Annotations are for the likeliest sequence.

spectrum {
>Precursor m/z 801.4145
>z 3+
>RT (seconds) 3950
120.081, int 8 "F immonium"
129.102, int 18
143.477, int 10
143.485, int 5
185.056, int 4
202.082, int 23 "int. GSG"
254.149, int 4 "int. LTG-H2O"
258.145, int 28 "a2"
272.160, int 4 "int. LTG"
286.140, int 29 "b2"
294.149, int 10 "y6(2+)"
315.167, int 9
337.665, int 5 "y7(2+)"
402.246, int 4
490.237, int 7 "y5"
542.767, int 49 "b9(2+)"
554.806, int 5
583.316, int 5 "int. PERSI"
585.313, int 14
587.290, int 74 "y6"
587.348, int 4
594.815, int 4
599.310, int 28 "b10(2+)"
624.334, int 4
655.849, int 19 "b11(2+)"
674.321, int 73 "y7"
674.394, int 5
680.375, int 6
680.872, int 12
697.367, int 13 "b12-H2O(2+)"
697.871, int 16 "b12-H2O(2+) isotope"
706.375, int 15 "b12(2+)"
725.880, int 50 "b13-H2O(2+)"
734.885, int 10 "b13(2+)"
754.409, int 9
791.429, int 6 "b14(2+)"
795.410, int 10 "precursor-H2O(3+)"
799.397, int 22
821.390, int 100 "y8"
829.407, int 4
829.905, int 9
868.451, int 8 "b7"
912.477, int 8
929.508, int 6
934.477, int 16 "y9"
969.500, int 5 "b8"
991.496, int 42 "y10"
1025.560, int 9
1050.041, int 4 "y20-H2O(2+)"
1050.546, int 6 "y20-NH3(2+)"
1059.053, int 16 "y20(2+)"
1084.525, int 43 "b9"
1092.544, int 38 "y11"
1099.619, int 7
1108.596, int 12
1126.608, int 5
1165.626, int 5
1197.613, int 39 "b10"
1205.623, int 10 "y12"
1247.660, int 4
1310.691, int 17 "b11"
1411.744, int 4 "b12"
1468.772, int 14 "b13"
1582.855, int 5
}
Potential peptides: {"VE[Carbamidomethyl]PERSITDILTGLFSPGSGNR": 0.55, "[Carbamidomethyl]-VEPERSITDILTGLFSPGSGNR": 0.10, "another sequence or form": 0.35}
Same sequence; the site is what is uncertain.

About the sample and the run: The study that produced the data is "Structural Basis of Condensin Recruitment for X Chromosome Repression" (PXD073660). The sample analysed here came from Caenorhabditis elegans. Recorded for this sample: treatment: BS3 cross-linking; dose: 0.5 mM BS3; extract: in-gel trypsin digest of cross-linked bands. The proteins were cleaved with trypsin. Acquired on Orbitrap Ascend.